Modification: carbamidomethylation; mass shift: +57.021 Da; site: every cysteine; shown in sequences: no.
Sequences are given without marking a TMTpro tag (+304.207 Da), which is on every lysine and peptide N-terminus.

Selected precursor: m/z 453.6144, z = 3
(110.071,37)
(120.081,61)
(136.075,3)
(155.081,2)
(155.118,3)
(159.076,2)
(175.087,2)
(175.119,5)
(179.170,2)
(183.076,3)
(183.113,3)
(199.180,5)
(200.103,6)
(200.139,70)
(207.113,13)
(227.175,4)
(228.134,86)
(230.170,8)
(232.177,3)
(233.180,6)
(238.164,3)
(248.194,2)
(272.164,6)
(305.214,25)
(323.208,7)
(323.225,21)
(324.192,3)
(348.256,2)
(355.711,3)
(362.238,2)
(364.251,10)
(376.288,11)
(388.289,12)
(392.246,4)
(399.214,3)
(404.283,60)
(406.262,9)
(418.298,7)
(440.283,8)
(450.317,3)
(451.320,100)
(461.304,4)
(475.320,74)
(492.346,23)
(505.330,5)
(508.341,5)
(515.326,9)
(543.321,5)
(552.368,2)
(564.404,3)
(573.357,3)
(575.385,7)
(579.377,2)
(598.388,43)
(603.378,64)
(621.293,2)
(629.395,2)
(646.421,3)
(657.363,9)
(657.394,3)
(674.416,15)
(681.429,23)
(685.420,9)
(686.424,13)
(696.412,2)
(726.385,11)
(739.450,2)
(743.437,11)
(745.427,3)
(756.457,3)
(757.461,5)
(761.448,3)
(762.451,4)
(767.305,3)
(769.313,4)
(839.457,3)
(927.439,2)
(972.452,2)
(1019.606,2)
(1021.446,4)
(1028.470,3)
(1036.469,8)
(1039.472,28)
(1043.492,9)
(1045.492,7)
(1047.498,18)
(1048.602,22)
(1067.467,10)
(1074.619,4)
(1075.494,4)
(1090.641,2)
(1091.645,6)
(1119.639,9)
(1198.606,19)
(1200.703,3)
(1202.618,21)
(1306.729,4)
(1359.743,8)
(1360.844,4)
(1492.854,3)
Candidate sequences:
* LGQASFK [75%]
* VAQASFK [15%]
Another sequence also explains some of the peaks.
Peak labels (top candidate): 451.320 = y1; 598.388 = y2; 685.420 = y3; 756.457 = y4; 418.298 = b1; 475.320 = b2; 603.378 = b3; 674.416 = b4; 761.448 = b5; 657.394 = b4-NH3; 743.437 = b5-H2O; 575.385 = a3; 646.421 = a4; 120.081 = imm(F); 305.214 = intact tag

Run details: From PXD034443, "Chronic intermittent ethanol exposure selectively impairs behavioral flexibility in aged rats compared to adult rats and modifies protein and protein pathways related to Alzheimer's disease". Taxon: Rattus norvegicus. Sample conditions: material: hippocampus; time: aged (70 weeks old at start); tmt mix: ethanol gavage and water gavage rats; fraction: 13. Cleaved with trypsin. Mass spectrometer used: Q Exactive HF.